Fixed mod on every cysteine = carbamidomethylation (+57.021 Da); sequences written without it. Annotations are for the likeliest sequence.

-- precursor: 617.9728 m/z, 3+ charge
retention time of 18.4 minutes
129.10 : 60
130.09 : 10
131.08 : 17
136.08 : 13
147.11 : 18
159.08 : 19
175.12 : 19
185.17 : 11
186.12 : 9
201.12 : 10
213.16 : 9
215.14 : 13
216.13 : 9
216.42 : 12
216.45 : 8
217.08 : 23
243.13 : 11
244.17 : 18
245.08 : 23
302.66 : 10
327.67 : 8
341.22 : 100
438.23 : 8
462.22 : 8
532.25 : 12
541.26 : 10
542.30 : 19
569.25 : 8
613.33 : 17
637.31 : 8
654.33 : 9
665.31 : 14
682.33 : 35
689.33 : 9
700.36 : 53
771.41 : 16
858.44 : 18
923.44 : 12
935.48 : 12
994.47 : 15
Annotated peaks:
y(1) +K: 147.11
y(2) +P: 244.17
y(3) +P: 341.22
y(5) +SN: 542.30
y(6) +A: 613.33
y(7) +S: 700.36
y(8) +A: 771.41
y(9) +S: 858.44
b(6): 682.33
b(9) +PSG: 923.44
b(9)++: 462.22
b(10) +A: 994.47
b(11)++ +S: 541.26
y(1)-H2O: 129.10
y(1)-NH3: 130.09
y(4)-NH3: 438.23
b(6)-NH3: 665.31
b(11)-H2O++: 532.25
a(6): 654.33
int AS-CO: 131.08
int AS: 159.08
Imm-Y: 136.08
Best match: IGPHNYPSGASASASNPPK (prob. 99%)
Chemical formula: C80H122N24O27 | Theoretical neutral mass: 1850.8911 Da | Precursor mass error: +2.9 ppm | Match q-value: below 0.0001 | Taxon: Echinococcus multilocularis | Measured neutral mass: 1850.897 Da | Residues whose order the peaks leave open: I1-Y6, P7-G9, S15-N16

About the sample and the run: Organism: Echinococcus multilocularis. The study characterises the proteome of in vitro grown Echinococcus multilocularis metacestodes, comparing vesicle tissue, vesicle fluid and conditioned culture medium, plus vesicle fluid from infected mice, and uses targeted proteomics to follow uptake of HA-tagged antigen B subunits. Sample conditions: material: metacestode vesicle tissue; method: nanoLC C18, Q Exactive, data-dependent label-free. Proteins were subjected to digestion with trypsin. Fragmentation was carried out by HCD.